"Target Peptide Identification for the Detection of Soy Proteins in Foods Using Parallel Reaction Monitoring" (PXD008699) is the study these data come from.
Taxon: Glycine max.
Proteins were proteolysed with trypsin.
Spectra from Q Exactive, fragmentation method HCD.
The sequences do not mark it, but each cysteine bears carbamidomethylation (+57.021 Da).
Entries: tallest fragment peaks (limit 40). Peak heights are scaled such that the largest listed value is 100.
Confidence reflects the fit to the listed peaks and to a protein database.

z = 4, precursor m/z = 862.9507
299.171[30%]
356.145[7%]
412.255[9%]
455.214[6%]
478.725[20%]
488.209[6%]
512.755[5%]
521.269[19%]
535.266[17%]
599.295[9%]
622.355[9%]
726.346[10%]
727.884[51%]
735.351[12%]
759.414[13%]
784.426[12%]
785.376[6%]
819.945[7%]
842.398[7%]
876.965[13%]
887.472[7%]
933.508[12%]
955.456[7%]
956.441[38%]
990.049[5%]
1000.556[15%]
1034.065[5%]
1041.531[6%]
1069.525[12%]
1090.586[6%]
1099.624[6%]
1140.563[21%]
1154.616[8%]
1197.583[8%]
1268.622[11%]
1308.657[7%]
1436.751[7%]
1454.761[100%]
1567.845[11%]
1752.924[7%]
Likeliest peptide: TN(deam)DRPSIGNLAGANSLLNALPEEVIQHTFNLK via the M+1 peak
Certainty: strong, 90%
Modifications: deamidation on N2
Monoisotopic mass: 3446.7794 Da
Share of listed intensity explained: 92%
Backbone bonds with an ion: 19 of 31
Source protein: Glycinin G2 (GY2, P04405)
Taxon: Glycine max
Measured neutral mass: 3447.774 Da (M+1 peak)
Residues the ladder does not order: T1-R4, P5-I7, N14-S15, P21-E23, T28-K32
Interpreted peaks: y5 622.355; y6 759.414; y7 887.472; y8 1000.556; y9 1099.624; y12 1454.761; y12++ 727.884; y13 1567.845; y13++ 784.426; y14++ 819.945; y15 1752.924; y15++ 876.965; y16++ 933.508; y17++ 990.049; y19++ 1090.586; y21++ 1154.616; b4 488.209; b7 785.376; b8 842.398; b9 956.441; b9++ 478.725; b10 1069.525; b10++ 535.266; b11 1140.563; b12 1197.583; b12++ 599.295; b13 1268.622; b15++ 735.351; y12-H2O 1436.751; b15-H2O++ 726.346; a10 1041.531; int(NLA) 299.171; int(PEE) 356.145; int(LLNA) 412.255; int(PEEV) 455.214